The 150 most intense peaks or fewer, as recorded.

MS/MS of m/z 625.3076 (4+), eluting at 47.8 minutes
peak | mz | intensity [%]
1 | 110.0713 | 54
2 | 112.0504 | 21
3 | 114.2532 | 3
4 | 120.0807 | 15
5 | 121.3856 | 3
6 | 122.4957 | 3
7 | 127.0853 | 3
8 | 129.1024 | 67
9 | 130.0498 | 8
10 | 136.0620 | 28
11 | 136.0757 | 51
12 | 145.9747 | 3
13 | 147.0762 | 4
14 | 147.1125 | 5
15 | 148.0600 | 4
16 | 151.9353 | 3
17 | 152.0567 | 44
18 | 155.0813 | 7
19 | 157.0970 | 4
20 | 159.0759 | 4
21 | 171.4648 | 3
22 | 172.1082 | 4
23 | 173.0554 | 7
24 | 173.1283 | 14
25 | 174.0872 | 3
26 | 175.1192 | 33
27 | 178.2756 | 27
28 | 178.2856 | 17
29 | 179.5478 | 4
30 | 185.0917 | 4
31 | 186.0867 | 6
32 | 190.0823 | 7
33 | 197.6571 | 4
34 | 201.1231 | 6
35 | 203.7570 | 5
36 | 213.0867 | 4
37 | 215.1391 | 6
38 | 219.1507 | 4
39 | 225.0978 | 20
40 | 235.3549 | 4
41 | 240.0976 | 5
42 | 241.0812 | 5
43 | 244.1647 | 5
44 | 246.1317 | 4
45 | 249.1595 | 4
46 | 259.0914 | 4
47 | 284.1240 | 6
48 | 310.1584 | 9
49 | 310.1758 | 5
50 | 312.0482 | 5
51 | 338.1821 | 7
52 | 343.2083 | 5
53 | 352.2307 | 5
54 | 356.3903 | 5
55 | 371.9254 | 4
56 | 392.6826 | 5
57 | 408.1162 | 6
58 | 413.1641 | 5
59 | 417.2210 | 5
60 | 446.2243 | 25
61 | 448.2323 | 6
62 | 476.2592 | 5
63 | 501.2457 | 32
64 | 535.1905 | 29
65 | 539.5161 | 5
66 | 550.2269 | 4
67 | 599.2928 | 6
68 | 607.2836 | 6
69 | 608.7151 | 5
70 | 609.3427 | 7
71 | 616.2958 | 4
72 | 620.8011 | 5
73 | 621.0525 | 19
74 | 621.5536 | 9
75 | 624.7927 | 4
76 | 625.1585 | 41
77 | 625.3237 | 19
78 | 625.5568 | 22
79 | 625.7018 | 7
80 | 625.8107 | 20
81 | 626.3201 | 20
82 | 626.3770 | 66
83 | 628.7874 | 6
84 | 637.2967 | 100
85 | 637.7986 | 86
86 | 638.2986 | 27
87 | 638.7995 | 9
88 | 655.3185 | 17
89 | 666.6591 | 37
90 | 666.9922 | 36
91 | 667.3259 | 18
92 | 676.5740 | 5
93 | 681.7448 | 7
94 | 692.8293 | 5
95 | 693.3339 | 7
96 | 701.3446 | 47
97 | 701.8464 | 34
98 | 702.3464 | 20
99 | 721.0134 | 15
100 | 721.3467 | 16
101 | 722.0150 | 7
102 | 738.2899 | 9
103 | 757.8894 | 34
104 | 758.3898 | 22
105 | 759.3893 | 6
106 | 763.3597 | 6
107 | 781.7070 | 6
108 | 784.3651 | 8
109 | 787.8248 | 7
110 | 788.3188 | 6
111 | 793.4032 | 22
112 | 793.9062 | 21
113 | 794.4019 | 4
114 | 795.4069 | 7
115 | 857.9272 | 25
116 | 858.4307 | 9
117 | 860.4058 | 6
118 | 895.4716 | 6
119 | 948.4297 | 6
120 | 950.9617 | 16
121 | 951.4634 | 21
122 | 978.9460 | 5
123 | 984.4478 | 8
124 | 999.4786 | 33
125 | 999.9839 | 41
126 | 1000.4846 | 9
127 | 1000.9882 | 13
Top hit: HSIYPGEEAIKPC(+57.02)RPMTNNAGR, probability 99%
From protein: Ribonuclease 3 (Drosha, Q5HZJ0); Position in protein: 548-569; Protein's organism: Mus musculus; Observed mass: 2497.201 Da
Interpreted peaks: Imm-H 110.07, internal PG-CO 127.09, Imm-Y 136.08, internal PG 155.08, internal SI-CO 173.13, y1 175.12, internal NA 186.09, internal SI 201.12, b2 225.10, internal EE-H2O 241.08, internal EE 259.09, internal PGE 284.12, b3 338.18, b7(2+) 392.68, internal PGEE 413.16, y4 417.22, b4 501.25, precursor-H2O(4+) 620.80, precursor-NH3(4+) 621.05, y11-NH3(2+) 628.79, y11(2+) 637.30, y11(2+) iso1 637.80, y11(2+) iso2 638.30, y11(2+) iso3 638.80, b6 655.32, y18(3+) 666.66, y18(3+) iso1 666.99, y18(3+) iso2 667.33, y12-NH3(2+) 692.83, y12-NH3(2+) iso1 693.33, y12(2+) 701.34, y12(2+) iso1 701.85, y12(2+) iso2 702.35, y19(3+) 721.01, y19(3+) iso1 721.35, y13(2+) 757.89, y13(2+) iso1 758.39, y7 763.36, b7 784.37, y14(2+) 793.40, y14(2+) iso1 793.91, y14(2+) iso2 794.40, y15(2+) 857.93, y15(2+) iso1 858.43, y8 860.41, y17(2+) 950.96, y17(2+) iso1 951.46, b9 984.45, y18(2+) 999.48, y18(2+) iso1 999.98, y18(2+) iso2 1000.48, y18(2+) iso3 1000.99

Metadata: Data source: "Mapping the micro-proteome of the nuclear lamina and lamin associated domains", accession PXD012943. Sample: Mus musculus. Peptides were produced with trypsin as the protease. Mass spectrometer LTQ Orbitrap, fragmentation HCD.